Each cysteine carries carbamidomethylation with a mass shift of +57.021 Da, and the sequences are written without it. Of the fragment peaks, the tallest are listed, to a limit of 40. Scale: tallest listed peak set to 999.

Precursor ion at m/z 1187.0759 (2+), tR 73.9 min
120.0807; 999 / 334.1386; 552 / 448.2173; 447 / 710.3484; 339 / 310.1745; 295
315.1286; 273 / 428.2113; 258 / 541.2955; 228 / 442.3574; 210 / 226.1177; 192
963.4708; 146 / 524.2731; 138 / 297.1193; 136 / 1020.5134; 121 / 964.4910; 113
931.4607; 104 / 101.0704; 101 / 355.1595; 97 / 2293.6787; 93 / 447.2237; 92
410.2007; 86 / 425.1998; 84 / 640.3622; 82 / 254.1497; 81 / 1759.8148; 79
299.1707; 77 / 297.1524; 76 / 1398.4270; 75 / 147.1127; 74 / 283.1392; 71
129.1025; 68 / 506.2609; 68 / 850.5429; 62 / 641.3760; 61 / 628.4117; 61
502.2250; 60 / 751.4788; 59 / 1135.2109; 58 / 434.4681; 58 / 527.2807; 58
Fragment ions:
- y1, 147.1127
- y2, 310.1745
- y3, 425.1998
- y4, 524.2731
- y5, 710.3484
- y9, 1020.5134
- b3, 334.1386
- b4, 447.2237
- y1-H2O, 129.1025
- y4-H2O, 506.2609
- int PGV, 254.1497
- imm. Q, 101.0704
- imm. F, 120.0807
Proposed sequence: ADFIQSVSVSSTMGPGVWVDYK
Certainty: 90%
PTMs: none; Calculated monoisotopic mass: 2372.1358 Da; Bond coverage: 8 of 21; Source protein: Large ribosomal subunit protein uL1 (rplA, A0AA87NLR8); Location: 202-223; Precursor neutral mass: 2372.137 Da

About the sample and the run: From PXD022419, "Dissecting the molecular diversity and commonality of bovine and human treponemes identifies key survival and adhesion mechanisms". Conditions of this sample: material: cell pellet. Digested with trypsin. Which instrument? Q Exactive.